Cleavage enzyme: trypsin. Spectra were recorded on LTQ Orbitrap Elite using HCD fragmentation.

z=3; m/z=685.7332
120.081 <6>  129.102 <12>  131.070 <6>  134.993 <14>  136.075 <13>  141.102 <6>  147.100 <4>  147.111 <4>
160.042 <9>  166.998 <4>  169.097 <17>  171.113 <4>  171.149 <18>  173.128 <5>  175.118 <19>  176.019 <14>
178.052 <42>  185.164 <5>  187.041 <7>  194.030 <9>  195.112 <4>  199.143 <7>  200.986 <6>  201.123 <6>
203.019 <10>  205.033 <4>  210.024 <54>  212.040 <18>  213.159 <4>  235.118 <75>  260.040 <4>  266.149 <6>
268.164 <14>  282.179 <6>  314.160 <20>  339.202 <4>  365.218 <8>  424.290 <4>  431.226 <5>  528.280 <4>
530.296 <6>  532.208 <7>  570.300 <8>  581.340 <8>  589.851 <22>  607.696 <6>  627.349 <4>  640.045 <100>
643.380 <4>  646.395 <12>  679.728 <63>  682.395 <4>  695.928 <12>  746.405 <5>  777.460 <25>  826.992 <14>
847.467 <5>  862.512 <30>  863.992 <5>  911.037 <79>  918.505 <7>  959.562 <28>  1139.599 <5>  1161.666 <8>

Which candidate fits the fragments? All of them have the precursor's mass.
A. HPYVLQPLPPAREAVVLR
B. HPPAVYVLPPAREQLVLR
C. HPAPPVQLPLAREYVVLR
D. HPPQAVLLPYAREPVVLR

Answer B: HPPAVYVLPPAREQLVLR. How many b and y ions match? 4 for A, 10 for B, 5 for C and 5 for D.

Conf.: confident
Assignments:
175.118	y1
589.851	y10(2+)
646.395	y11(2+)
695.928	y12(2+)
777.460	y13(2+)
826.992	y14(2+)
862.512	y15(2+)
911.037	y16(2+)
607.696	y16(3+)
959.562	y17(2+)
640.045	y17(3+)
235.118	b2
1161.666	y10-NH3
581.340	y10-NH3(2+)
314.160	b3-H2O
679.728	precursor-H2O(3+)
141.102	internal PA-CO
169.097	internal PA
171.113	internal AV
185.164	internal VL-CO
195.112	internal PP
213.159	internal VL
266.149	internal PPA
268.164	internal PAV
365.218	internal PPAV
431.226	internal PAVY
528.280	internal PPAVY
530.296	internal PAVYV
627.349	internal PPAVYV
643.380	internal PAVYVL
136.075	immonium Y